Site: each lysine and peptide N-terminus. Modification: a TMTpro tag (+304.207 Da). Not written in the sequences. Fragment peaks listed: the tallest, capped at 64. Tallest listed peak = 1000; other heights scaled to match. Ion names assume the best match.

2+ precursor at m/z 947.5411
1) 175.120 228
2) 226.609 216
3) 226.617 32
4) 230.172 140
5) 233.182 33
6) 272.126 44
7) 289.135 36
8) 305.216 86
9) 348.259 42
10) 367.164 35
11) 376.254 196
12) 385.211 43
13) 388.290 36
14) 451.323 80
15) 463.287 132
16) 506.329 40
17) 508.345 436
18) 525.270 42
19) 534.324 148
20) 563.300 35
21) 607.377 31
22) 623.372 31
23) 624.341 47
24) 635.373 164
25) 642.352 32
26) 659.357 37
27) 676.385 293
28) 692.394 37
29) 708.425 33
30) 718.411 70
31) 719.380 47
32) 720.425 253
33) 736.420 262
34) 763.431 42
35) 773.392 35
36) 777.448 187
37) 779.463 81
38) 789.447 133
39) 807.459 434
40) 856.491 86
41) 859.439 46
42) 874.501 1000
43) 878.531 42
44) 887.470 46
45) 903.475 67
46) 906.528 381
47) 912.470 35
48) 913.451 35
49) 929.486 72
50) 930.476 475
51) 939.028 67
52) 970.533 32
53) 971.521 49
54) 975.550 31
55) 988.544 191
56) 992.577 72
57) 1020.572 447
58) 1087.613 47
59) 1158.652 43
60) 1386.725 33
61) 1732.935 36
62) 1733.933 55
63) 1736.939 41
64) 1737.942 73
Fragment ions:
ion	m/z
y6	874.50
b8	1020.57
y2	508.35
b6	807.46
b7	906.53
b5	736.42
y4	720.43
b1	376.25
y7	988.54
y5	777.45
b4	635.37
b3	534.32
b6-H2O	789.45
b2	463.29
y6-H2O	856.49
whole tag	305.22
a6	779.46
y1	451.32
a8	992.58
b5-H2O	718.41
prec-NH3^2	939.03
y7-NH3	971.52
y8	1087.61
y9	1158.65
a1	348.26
a7	878.53
a3	506.33
int. PGPD	367.16
b12	1386.73
a5	708.43
y7-H2O	970.53
y3	623.37
a4	607.38
Matches:
- ASATTAVNPGPDGK (confidence 0.99)
PTMs: only the fixed ones | Molecular formula: C69[13C]14H138N18[15N]4O27 | Calculated mass: 1893.0453 Da | Backbone bonds with an ion: 13 of 13 | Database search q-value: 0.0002 | Neutral mass: 1893.068 Da | Order not shown by the fragments: none

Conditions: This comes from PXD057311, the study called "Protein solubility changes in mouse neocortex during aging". Source organism: Mus musculus. The study examines how protein solubility changes in mouse neocortex during aging, profiling the insoluble proteome (insolubilome) as a readout of proteostasis. Neocortex tissue fractions from mice of different ages were labelled with 18-plex TMT, pooled and fractionated, so every run contains all conditions. Experimental condition: run type: fraction series; material: neocortex; fraction: basic pH fraction 64. Proteins were digested with trypsin. MS/MS on Orbitrap Exploris 480, fragmentation by HCD.